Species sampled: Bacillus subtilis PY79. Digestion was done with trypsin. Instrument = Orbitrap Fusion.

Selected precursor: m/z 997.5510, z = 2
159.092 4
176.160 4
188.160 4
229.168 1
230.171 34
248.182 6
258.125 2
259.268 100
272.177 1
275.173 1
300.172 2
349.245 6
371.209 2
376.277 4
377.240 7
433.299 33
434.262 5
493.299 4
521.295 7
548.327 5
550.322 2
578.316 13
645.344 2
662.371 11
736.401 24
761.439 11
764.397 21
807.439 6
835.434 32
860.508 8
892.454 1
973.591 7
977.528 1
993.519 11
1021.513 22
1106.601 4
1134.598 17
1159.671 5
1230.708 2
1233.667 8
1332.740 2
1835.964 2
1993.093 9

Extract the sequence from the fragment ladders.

Neutral mass 1993.087 Da (precursor m/z 997.5510, 2+).

Series: y; read from: C-terminus; start: water plus a proton (19.018):
y1 376.277: +357.259 = K(+229.16)
y2 433.299: +57.022 = G
y3 548.327: +115.028 = possibly D
y4 662.371: +114.044 = N
y5 761.439: +99.068 = V
y6 860.508: +99.069 = V
y7 973.591: +113.083 = L/I
y8 1159.671: +186.080 = W
y9 1230.708: +71.037 = A
Remainder from the last y ion to MH+: 763.39 = residues not identified by this step

Reading from the N-terminal end, the b series starts at a proton (1.007):
b1 377.240: +376.233 = F with the terminal +229.16
b2 434.262: +57.022 = G
b3 521.295: +87.033 = S
b4 578.316: +57.021 = G
b5 764.397: +186.081 = W
b6 835.434: +71.037 = A
b7 1021.513: +186.079 = W
b8 1134.598: +113.085 = L/I
b9 1233.667: +99.069 = V
b10 1332.740: +99.073 = V

That gives [TMT6plex]-FGSGWAWLVVN[gap 115.028]GK[TMT6plex]; these steps do not settle the rest. L stands for leucine or isoleucine, which have the same mass.

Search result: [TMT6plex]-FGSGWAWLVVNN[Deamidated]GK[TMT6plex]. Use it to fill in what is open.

115.028: N[Deamidated], 115.027 by calculation
Calculated mass 1993.083 Da; observed 1993.087 Da.

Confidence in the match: almost certain
Ions assigned: y1 376.277, y2 433.299, y3 548.327, y4 662.371, y5 761.439, y6 860.508, y7 973.591, y8 1159.671, y9 1230.708, b1 377.240, b2 434.262, b3 521.295, b4 578.316, b5 764.397, b6 835.434, b7 1021.513, b8 1134.598, b9 1233.667, b10 1332.740, y4-NH3 645.344, a1 349.245, a3 493.299, a4 550.322, a5 736.401, a6 807.439, a7 993.519, a8 1106.601, int WA 258.125, int WL-CO 272.177, int WL 300.172, int AWL 371.209, imm(W) 159.092, whole tag 230.171